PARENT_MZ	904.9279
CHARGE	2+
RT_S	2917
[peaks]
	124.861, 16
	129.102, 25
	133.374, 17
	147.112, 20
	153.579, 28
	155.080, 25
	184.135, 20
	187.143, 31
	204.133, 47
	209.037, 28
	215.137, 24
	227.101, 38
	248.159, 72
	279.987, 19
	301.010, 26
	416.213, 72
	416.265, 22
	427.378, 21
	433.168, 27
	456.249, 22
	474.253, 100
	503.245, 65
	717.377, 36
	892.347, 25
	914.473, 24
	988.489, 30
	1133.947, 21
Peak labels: 416.213 is y4 | 503.245 is y5 | 204.133 is y2 | 717.377 is y7 | 187.143 is a2 | 988.489 is y10 | 433.168 is int. PGYD | 129.102 is y1-18 | 215.137 is b2 | 147.112 is y1
First choice: LTSSPGYDAEATISPDGK, probability 0.90
Monoisotopic mass: 1807.8476 Da; Cleavages seen: 7 of 17; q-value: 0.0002; Taxon: Nitrospira moscoviensis; Measured neutral mass: 1807.841 Da; Order not fixed by the main ion series: L1-T2, S3-D8, A9-A11, T12-I13, P15-D16

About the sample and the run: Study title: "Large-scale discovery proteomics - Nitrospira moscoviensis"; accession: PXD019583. Sample origin: Nitrospira moscoviensis. Conditions of this sample: run type: fraction series; strain: M-1; genome: NZ_CP011801.1; material: cells; medium: NOB mineral salts medium with nitrite; setting: membrane bioreactor, steady state; extract: soluble protein fraction, high pH reversed-phase fractionated; fraction: high pH fraction 2. Protein digestion was performed with trypsin. The peptides were measured on Q Exactive.